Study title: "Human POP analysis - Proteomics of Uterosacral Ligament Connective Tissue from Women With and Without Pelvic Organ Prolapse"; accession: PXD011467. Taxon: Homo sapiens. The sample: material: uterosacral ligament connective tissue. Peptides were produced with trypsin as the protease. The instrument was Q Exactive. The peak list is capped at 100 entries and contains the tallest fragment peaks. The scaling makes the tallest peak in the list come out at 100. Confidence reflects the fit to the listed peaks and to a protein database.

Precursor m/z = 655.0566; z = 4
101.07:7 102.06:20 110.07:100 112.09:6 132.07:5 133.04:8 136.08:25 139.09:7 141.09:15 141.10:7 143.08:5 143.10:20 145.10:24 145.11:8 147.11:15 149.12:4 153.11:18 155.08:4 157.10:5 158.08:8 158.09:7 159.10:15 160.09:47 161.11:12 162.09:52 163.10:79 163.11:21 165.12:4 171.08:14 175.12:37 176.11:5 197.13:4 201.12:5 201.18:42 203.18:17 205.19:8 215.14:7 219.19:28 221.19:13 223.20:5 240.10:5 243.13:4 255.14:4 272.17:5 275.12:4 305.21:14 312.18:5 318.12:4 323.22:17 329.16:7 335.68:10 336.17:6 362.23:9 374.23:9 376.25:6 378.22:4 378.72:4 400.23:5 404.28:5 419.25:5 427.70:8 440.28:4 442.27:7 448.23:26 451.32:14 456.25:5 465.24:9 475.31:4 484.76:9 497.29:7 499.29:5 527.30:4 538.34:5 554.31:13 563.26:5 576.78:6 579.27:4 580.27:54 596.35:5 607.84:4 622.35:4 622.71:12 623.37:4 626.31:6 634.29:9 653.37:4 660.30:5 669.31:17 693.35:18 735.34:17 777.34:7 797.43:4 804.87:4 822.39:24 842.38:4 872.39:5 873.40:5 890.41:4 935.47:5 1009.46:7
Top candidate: (itraq8)-C(cam)DLELETN(deam)GRDHHTADLC(cam)R
Match confidence: high, 95%
Formula: C98[13C]7H169N34[15N]O39S2; Matched intensity: 35%; Precursor neutral mass: 2616.197 Da; Order not shown by the fragments: T7-N8, G9-D11, L17-C18
Peak annotations:
102.06	immonium E
110.07	immonium H
112.09	immonium R-NH3
133.04	immonium C(cam)
158.09	y1-NH3
175.12	y1
305.21	intact tag
318.12	y2-NH3
329.16	int(N(deam)GR)
427.70	y7-H2O(2+)
448.23	y3
465.24	b1
563.26	y4
580.27	b2
634.29	y5
660.30	y11-H2O(2+)
669.31	y11(2+)
693.35	b3
735.34	y6
777.34	y13(2+)
804.87	b11(2+)
822.39	b4
872.39	y7
873.40	b12(2+)
935.47	b5
1009.46	y8